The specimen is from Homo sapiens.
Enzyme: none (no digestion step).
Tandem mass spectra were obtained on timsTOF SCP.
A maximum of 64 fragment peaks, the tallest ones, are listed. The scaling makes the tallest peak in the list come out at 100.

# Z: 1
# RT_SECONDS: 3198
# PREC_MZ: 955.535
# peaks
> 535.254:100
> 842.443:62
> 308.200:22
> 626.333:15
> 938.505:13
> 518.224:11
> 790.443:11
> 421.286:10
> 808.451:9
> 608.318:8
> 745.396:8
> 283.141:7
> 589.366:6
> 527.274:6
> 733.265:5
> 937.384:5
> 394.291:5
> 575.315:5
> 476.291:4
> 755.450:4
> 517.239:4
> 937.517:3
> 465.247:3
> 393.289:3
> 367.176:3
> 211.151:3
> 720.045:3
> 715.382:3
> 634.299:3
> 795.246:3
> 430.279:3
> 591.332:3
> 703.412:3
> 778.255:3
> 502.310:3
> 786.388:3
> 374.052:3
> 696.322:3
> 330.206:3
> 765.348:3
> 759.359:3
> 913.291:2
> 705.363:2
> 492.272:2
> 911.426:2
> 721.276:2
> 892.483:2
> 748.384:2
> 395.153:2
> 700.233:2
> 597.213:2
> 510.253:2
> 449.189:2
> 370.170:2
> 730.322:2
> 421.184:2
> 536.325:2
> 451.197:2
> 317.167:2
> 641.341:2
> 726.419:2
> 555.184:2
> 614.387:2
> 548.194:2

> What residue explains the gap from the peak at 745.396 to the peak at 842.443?
The distance between the peaks is 97.047, which fits the residue mass of proline (P), 97.053.

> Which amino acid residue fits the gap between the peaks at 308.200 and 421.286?
The distance between the peaks is 113.086, which fits the residue mass of leucine or isoleucine (L/I), 113.084.

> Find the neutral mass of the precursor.
That works out to 954.528 Da: (m/z − 1.00728) × 1.

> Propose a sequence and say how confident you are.
LPPIPANSF
Match probability: 99%
Alternative assignments: none close

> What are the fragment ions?
y(5) at 535.254 | y(8) at 842.443 | b(3) at 308.200 | precursor-17 at 938.505 | y(5)-17 at 518.224 | b(8) at 790.443 | b(4) at 421.286 | y(7) at 745.396 | internal PAN at 283.141 | b(6) at 589.366 | internal PPIPA at 476.291 | y(5)-18 at 517.239 | precursor-18 at 937.517 | a(4) at 393.289 | y(3) at 367.176 | b(2) at 211.151 | b(7) at 703.412 | internal PANS at 370.170 | y(4)-17 at 421.184

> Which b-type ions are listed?
b2, b3, b4, b6, b7 and b8.

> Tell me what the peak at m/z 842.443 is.
You are looking at y(8) at m/z 842.443, which corresponds to the last 8 residues (PPIPANSF), charge 1+.